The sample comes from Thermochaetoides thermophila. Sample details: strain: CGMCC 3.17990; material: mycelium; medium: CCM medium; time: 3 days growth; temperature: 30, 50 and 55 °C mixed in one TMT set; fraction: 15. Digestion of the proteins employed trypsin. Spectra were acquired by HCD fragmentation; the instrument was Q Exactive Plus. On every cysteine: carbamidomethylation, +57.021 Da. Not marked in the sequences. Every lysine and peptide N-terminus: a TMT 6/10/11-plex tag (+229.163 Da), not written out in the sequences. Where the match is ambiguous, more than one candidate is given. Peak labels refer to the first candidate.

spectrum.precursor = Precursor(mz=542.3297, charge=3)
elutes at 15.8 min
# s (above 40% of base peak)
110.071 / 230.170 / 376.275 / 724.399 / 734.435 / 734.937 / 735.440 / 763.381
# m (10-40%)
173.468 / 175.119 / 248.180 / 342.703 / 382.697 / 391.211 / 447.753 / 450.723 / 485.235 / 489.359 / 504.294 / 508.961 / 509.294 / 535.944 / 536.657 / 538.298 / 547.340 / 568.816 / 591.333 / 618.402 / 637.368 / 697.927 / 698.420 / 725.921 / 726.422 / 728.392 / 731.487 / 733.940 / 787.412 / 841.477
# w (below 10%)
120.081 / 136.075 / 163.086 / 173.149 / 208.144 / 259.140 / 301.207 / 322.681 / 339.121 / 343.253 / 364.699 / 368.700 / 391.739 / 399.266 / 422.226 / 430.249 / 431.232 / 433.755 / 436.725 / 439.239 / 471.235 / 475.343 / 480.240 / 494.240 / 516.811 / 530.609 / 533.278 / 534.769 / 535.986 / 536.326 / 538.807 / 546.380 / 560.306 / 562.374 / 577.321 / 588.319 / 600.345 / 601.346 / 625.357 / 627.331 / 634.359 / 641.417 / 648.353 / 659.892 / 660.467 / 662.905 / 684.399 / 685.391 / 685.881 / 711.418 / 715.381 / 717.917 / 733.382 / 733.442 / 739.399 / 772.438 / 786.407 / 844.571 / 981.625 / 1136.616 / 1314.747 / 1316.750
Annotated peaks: y1 = 376.275, y2 = 489.359, y3 = 618.402, y4 = 731.487, y5 = 844.571, y6 = 981.625, b3++ = 322.681, b4++ = 391.211, b5++ = 447.753, b6++ = 504.294, b7 = 1136.616, b7++ = 568.816, b8++ = 625.357, b3-NH3 = 627.331, b4-NH3++ = 382.697, b5-NH3++ = 439.239, b7-NH3++ = 560.306, precursor-H2O+++ = 536.326, precursor-NH3+++ = 536.657, immonium H = 110.071, cleaved tag = 230.170
Potential peptides:
#1 EREHLLELK 0.99
Error: -2.5 ppm
Bonds covered: 6 of 8
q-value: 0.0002
Protein's organism: Chaetomium thermophilum
Precursor neutral mass: 1623.967 Da
Residues whose order the peaks leave open: E1-E3
Looks chimeric with: AEFADHSVYVTR, 3+, precursor 541.95. Ions: y1 = 175.119, b2 = 430.249, y4 = 538.298, b3 = 577.321, y5 = 637.368, b4 = 648.353, y6 = 724.399, b5 = 763.381